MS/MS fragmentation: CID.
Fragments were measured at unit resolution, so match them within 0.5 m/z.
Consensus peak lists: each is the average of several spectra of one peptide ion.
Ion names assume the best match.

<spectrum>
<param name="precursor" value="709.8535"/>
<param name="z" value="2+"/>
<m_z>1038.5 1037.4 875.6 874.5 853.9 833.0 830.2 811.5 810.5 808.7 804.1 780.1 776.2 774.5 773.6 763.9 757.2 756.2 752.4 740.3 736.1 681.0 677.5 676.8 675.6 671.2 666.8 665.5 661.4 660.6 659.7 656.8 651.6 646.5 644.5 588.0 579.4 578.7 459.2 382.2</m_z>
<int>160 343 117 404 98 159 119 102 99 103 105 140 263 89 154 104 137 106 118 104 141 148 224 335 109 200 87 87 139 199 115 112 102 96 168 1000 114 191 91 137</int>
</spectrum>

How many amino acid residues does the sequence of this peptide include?
11 residues in total.

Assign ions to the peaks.
459.2 is y3, 773.6 is y6, 874.5 is y7, 1037.4 is y8, 588.0 is y9²⁺, 644.5 is y10²⁺, 382.2 is b3, 774.5 is y6 iso1, 875.6 is y7 iso1, 1038.5 is y8 iso1

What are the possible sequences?
MLHYTNSIFHR
Estimated confidence: secure, 99%
Competing matches: none